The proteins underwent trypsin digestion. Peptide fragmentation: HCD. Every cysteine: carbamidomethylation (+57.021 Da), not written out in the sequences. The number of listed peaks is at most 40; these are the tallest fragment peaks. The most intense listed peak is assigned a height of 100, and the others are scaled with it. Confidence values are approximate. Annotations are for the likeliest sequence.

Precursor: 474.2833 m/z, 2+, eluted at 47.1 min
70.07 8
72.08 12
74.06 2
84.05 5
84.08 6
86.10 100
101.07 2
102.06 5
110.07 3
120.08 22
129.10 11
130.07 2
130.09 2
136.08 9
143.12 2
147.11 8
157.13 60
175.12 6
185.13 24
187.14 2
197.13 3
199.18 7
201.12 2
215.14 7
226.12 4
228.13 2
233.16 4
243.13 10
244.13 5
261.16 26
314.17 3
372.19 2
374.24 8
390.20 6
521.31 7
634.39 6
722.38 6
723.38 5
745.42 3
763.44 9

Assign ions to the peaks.
147.11 [y1 +K]; 261.16 [y2 +N]; 374.24 [y3 +I]; 521.31 [y4 +F]; 634.39 [y5 +L]; 763.44 [y6 +E]; 185.13 [b2 +AL]; 314.17 [b3 +E]; 129.10 [y1-H2O]; 130.09 [y1-NH3]; 244.13 [y2-NH3]; 745.42 [y6-H2O]; 157.13 [a2]; 215.14 [LE-CO internal]; 228.13 [IN internal]; 243.13 [LE internal]; 372.19 [ELF-H2O internal]; 390.20 [ELF internal]; 84.05 [imm(E-H2O)]; 84.08 [imm(K-NH3)]; 86.10 [imm(L/I)]; 102.06 [imm(E)]; 120.08 [imm(F)]

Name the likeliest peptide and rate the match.
ALELFINK 99%

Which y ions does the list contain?
y1, y2, y3, y4, y5 and y6.